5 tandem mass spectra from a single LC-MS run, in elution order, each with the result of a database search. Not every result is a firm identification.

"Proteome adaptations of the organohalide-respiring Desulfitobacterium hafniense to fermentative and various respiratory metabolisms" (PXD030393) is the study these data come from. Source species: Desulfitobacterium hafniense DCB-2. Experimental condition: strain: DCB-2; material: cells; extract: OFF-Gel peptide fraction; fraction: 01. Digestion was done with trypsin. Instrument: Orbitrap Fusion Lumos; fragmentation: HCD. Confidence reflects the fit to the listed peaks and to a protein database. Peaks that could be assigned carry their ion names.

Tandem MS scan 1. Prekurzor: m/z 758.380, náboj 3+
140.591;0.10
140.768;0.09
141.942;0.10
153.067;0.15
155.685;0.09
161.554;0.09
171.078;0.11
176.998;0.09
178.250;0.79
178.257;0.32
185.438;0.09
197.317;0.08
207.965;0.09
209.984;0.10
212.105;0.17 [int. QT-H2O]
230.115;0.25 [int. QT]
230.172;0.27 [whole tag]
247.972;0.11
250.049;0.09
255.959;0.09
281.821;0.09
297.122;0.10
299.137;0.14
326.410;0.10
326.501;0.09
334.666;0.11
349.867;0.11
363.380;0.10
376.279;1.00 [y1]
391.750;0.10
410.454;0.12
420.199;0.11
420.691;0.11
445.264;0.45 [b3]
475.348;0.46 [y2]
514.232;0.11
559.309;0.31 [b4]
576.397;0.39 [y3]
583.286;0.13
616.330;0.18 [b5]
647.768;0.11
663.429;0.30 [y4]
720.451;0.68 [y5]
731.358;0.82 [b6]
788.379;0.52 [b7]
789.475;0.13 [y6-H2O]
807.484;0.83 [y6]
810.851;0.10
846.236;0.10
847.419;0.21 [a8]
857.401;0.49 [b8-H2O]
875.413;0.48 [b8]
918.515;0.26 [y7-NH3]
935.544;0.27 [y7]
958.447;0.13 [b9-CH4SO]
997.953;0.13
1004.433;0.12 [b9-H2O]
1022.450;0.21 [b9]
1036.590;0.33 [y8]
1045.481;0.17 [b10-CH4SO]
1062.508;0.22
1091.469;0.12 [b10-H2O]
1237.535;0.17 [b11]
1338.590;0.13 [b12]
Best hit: (+229.16)-SGANGDGSM(+15.99)SQTQSGSTVK(+229.16)
Confidence: 0.99
Other possibilities: none close
Molecular formula: C84[13C]8H155N25[15N]2O37S; Bonds covered: 15 of 18; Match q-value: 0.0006; From protein: Protease 1 (P15636)

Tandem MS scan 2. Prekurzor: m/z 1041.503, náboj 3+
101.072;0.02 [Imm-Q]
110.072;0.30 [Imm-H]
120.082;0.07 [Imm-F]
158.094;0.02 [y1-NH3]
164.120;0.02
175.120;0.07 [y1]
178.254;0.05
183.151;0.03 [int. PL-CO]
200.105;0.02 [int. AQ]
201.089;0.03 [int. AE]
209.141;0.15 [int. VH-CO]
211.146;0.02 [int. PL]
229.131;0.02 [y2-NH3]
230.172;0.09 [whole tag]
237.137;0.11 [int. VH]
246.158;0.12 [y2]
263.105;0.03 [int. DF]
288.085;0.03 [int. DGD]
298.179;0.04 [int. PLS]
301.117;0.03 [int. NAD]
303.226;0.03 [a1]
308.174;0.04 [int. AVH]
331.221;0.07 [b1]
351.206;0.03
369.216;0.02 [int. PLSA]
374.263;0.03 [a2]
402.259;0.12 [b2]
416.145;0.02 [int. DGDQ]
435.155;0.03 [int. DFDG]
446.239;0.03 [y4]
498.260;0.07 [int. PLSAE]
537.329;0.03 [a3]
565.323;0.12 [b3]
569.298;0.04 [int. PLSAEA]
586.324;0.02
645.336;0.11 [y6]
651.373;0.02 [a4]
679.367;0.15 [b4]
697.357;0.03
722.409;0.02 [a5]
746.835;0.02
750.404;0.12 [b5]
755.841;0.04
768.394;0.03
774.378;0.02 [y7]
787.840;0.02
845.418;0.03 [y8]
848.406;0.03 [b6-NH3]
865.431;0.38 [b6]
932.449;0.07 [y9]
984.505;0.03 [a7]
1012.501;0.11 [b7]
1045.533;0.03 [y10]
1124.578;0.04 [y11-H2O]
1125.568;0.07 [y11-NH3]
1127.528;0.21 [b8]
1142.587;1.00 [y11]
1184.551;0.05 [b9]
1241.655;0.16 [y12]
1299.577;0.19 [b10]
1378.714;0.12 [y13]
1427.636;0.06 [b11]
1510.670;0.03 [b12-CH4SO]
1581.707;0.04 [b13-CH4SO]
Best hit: (+229.16)-TAYNADFDGDQM(+15.99)AVHVPLSAEAQAEAR
Confidence: 0.99
Other possibilities: none close
Molecular formula: C130[13C]4H205N36[15N]O47S; Bonds covered: 22 of 26; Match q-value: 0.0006; From protein: DNA-directed RNA polymerase subunit beta' (rpoC, Q250N9)

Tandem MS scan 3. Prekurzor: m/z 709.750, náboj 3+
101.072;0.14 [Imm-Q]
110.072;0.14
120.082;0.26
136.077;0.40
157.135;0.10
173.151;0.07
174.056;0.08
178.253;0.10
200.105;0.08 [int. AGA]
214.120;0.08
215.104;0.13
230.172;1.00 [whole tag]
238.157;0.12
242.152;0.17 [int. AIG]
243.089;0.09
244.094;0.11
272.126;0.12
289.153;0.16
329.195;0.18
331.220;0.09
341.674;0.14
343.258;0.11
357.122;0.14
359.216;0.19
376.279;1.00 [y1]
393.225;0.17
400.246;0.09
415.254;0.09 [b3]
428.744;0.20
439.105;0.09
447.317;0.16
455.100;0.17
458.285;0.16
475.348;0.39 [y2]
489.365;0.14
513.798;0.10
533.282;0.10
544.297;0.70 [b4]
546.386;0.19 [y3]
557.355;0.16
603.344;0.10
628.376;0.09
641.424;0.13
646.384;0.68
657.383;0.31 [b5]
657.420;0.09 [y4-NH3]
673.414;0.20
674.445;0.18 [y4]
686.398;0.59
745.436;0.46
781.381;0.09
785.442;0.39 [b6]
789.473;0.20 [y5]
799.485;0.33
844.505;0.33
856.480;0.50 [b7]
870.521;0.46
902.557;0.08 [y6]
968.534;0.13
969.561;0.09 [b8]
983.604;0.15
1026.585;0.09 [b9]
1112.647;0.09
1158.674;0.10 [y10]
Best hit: (+229.16)-GGAELQAIGAGALN(+0.98)QAVK(+229.16)
Confidence: 0.98
Other possibilities: none close
Molecular formula: C87[13C]8H161N23[15N]2O29; Bonds covered: 13 of 17; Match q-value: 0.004; From protein: Stage V sporulation protein S (Dhaf_3101, B8G063)

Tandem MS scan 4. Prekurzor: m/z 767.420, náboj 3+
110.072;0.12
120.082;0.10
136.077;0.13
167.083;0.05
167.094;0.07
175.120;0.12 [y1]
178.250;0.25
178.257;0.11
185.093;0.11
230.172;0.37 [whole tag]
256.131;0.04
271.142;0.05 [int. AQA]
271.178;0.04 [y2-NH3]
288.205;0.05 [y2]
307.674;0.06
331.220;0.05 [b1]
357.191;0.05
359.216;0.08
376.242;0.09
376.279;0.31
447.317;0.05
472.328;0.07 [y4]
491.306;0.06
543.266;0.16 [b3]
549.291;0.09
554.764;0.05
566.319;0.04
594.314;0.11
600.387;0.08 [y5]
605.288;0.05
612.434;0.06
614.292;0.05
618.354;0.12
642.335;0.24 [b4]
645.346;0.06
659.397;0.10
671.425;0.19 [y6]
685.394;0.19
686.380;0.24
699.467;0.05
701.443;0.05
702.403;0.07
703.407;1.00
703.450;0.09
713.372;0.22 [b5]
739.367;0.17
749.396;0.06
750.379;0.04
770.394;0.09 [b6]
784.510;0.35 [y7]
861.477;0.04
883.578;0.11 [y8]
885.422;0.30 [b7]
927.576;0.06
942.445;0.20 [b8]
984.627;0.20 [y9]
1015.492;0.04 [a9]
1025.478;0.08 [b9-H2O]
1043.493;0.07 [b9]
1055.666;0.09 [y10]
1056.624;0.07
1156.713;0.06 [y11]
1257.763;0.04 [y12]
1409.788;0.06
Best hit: (+229.16)-TN(-17.03)DVAGDGTTTATVLAQAIIR
Confidence: 0.75
Other possibilities: another sequence or form - 0.25

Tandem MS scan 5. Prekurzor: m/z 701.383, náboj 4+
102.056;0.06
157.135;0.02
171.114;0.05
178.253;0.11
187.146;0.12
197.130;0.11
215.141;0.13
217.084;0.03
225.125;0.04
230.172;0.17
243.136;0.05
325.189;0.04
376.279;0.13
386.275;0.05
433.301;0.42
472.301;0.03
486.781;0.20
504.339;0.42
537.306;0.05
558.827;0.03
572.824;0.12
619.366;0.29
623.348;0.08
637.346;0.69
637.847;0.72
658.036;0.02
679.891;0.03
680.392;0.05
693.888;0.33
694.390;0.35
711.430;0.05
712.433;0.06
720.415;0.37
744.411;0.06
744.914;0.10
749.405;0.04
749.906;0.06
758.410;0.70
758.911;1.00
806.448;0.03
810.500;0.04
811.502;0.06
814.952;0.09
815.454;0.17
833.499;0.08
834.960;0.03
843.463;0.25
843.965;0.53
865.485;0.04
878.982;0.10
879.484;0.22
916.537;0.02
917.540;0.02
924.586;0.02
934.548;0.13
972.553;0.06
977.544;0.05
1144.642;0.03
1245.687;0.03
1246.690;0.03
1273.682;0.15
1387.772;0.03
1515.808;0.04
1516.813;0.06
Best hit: no peptide assigned